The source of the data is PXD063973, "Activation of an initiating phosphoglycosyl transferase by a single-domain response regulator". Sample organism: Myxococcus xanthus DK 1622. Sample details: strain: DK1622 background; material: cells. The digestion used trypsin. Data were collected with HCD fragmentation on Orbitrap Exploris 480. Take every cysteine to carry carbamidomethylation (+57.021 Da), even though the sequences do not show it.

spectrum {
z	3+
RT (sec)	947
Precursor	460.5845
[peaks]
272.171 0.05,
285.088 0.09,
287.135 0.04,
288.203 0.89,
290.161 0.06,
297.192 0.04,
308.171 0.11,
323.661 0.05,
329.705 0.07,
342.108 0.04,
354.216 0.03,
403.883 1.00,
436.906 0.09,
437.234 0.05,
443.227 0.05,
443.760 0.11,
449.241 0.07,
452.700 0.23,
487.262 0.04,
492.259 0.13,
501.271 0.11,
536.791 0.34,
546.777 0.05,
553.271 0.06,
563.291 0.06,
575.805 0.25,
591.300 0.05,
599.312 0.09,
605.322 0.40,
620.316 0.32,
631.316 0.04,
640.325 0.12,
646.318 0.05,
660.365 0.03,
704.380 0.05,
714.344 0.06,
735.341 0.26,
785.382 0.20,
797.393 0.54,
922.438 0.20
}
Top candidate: AVHADIDRVDIR [confident]
Molecular formula: C58H98N20O19
Theoretical neutral mass: 1378.7317 Da
Intensity explained: 50%
Bonds covered: 7 of 11
From protein: L-erythro-3,5-diaminohexanoate dehydrogenase N-terminal domain-containing protein (MXAN_4391, Q1D459)
Residues: 130-141
Fragment ions:
288.203	y2
329.705	y5²⁺
443.760	y7²⁺
501.271	y8²⁺
536.791	y9²⁺
605.322	y10²⁺
403.883	y10³⁺
436.906	y11³⁺
308.171	b3
546.777	b10²⁺
290.161	b3-H2O